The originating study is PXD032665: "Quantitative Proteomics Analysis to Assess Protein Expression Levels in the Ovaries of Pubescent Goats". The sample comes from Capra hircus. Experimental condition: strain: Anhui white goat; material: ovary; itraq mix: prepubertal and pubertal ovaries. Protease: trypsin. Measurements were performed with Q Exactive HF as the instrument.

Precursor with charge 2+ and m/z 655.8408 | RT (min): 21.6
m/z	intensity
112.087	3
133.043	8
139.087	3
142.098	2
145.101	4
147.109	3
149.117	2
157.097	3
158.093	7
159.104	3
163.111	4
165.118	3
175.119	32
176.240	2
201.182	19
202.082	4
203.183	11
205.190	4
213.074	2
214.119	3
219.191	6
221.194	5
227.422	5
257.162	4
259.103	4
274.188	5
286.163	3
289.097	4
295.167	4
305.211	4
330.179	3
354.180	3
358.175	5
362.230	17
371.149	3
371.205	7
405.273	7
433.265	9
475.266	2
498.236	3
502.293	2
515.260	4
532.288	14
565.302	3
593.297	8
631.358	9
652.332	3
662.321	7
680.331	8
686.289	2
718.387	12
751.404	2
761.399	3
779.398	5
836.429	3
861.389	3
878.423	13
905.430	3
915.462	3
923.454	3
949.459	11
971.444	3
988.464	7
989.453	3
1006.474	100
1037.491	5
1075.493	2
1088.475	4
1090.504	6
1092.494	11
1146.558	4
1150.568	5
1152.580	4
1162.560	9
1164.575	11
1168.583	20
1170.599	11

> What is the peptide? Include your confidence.
[iTRAQ8plex]-GAC[Carbamidomethyl]SVGSNVR [almost certain]

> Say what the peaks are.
[(112.087, "immonium R-NH3"), (133.043, "immonium C(cam)"), (158.093, "y1-NH3+"), (175.119, "y1+"), (257.162, "y2-NH3+"), (259.103, "internal GSN"), (274.188, "y2+"), (305.211, "cleaved tag"), (358.175, "internal VGSN"), (362.230, "b1+"), (371.205, "y3-NH3+"), (405.273, "a2+"), (433.265, "b2+"), (475.266, "y4+"), (515.260, "y5-NH3+"), (532.288, "y5+"), (565.302, "a3+"), (593.297, "b3+"), (631.358, "y6+"), (662.321, "b4-H2O+"), (680.331, "b4+"), (718.387, "y7+"), (751.404, "a5+"), (761.399, "b5-H2O+"), (779.398, "b5+"), (836.429, "b6+"), (861.389, "y8-NH3+"), (878.423, "y8+"), (905.430, "b7-H2O+"), (923.454, "b7+"), (949.459, "y9+"), (1037.491, "b8+")]

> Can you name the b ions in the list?
b1, b2, b3, b4, b5, b6, b7 and b8.